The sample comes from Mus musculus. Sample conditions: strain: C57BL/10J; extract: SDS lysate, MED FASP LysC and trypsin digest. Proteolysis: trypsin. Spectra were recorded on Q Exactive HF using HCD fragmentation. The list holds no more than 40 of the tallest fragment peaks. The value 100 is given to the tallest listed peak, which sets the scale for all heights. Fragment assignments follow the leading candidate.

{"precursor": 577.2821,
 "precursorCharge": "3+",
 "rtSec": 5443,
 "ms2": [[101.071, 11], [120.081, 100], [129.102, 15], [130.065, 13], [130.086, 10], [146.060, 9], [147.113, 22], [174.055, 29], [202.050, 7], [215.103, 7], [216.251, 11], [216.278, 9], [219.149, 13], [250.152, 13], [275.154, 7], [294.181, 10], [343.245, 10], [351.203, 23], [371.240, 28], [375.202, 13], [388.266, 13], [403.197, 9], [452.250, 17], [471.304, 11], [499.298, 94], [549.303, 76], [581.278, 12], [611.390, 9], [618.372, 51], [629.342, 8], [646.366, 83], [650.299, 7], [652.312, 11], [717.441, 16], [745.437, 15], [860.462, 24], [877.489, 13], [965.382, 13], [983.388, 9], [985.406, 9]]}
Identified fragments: 101.07 (imm Q), 120.08 (imm F), 129.10 (y1-H2O), 130.09 (y1-NH3), 147.11 (y1), 215.10 (internal VD), 250.15 (b4 2+), 275.15 (y5 2+), 294.18 (y2), 343.25 (a3), 351.20 (y3), 371.24 (b3), 375.20 (internal QFV), 403.20 (internal PTGF), 452.25 (y4), 471.30 (a4), 499.30 (b4), 549.30 (y5), 618.37 (a5), 629.34 (b5-NH3), 646.37 (b5), 652.31 (y6), 717.44 (a6), 745.44 (b6), 860.46 (b7), 985.41 (y8)
Best hit: RTIQFVDW(+31.99)CPTGFK
Reliability: strong
Lower-ranked matches: none
Modified residues: dioxidation on W8 | Share of listed intensity explained: 81% | Bond coverage: 11 of 13 | Residues the ladder does not order: R1-I3